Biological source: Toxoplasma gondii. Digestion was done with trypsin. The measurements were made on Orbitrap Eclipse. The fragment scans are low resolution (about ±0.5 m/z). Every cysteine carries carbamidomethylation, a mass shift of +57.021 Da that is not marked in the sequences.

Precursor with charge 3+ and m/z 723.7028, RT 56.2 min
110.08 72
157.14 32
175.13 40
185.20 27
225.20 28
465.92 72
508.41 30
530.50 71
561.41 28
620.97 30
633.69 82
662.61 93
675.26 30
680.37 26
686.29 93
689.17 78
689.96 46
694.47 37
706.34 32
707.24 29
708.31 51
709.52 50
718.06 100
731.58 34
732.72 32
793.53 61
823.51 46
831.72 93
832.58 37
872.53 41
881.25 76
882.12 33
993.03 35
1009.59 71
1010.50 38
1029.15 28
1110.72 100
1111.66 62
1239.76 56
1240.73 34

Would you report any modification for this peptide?
No modifications to list.

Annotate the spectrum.
175.13: y1
561.41: y5
823.51: y7
1009.59: y9
1110.72: y10
1239.76: y11
689.17: y12^2
831.72: y15^2
881.25: y16^2
633.69: y17^3
993.03: y18^2
662.61: y18^3
686.29: y19^3
185.20: b2
508.41: b5
694.47: b7
793.53: b8
465.92: b9^2
530.50: b10^2
731.58: b14^2
157.14: y1-18 or a2
718.06: precursor-18^3
110.08: Imm-H
1010.50: y9 iso1
1111.66: y10 iso1
1240.73: y11 iso1

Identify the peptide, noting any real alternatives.
  LASHVSVVHETGEDFSSLVR | very high, 99%

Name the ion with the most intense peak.
The peak at m/z 718.06 belongs to precursor-18^3, i.e. the whole peptide after loss of water.

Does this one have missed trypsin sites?
None present.

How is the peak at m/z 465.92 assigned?
At m/z 465.92 the ion is b9^2, which denotes the first 9 residues (LASHVSVVH), charge 2+.